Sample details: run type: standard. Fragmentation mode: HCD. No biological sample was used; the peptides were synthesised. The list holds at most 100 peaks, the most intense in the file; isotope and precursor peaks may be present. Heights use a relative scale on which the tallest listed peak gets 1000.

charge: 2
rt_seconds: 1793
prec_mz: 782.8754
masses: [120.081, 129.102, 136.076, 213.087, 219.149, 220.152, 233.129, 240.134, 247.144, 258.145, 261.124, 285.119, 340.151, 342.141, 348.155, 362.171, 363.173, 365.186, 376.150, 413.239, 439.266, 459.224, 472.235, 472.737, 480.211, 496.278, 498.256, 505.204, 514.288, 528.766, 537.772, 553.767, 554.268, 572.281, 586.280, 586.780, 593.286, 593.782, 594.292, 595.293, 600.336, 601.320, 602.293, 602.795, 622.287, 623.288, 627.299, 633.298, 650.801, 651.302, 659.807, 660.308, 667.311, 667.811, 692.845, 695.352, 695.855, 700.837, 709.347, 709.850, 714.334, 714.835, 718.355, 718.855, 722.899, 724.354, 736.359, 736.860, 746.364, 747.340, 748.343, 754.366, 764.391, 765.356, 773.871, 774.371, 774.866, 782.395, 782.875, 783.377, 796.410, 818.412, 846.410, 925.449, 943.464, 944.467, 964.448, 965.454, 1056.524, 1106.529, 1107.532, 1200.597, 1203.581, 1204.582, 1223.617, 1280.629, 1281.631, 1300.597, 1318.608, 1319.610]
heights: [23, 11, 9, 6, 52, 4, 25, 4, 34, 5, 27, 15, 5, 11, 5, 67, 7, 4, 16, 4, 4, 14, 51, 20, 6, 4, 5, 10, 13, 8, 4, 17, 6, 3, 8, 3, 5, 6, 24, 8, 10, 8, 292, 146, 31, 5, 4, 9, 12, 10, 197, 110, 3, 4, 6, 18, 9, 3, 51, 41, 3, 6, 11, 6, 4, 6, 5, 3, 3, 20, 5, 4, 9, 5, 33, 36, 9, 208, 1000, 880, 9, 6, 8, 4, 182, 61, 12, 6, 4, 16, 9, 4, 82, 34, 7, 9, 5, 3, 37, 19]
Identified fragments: y2 +HE at 285.119, y3 +G at 342.141, y4 +Y at 505.204, y5 +K at 633.298, y6 +N at 747.340, y7 +V at 846.410, y8 +P at 943.464, y8++ at 472.235, y9 +Y at 1106.529, y9++ at 553.767, y10 +P at 1203.581, y10++ at 602.293, y11 +D at 1318.608, y11++ at 659.807, b2 +FV at 247.144, b3 +D at 362.171, b4 +P at 459.224, b5 +Y at 622.287, b7 +PV at 818.412, b10 +NKY at 1223.617, b11 +G at 1280.629, b12++ +H at 709.347, y8-H2O at 925.449, y10-H2O++ at 593.286, y10-NH3++ at 593.782, y11-H2O at 1300.597, y11-H2O++ at 650.801, b12-NH3++ at 700.837, a2 at 219.149, a5 at 594.292, p-H2O++ at 773.871, p++ at 782.875, internal-DP at 213.087, internal-PY-CO at 233.129, internal-PY at 261.124, internal-DPY at 376.150, internal-PVNK at 439.266, immonium F at 120.081, immonium Y at 136.076, a2 iso1 at 220.152, b3 iso1 at 363.173, y8++ iso1 at 472.737, y9++ iso1 at 554.268, a5 iso1 at 595.293, y10++ iso1 at 602.795, b5 iso1 at 623.288, y11-H2O++ iso1 at 651.302, y11++ iso1 at 660.308, b12++ iso1 at 709.850, y6 iso1 at 748.343, p-H2O++ iso1 at 774.371, p-H2O++ iso2 at 774.866, p++ iso1 at 783.377, y8 iso1 at 944.467, y9 iso1 at 1107.532, y10 iso1 at 1204.582, b11 iso1 at 1281.631, y11 iso1 at 1319.610
Candidate peptides:
  FVDPYPVNKYGHE	near certain
PTMs: none
Monoisotopic mass: 1563.7358 Da
Error: +0.3 ppm
Matched intensity: 89%
Neutral mass: 1563.736 Da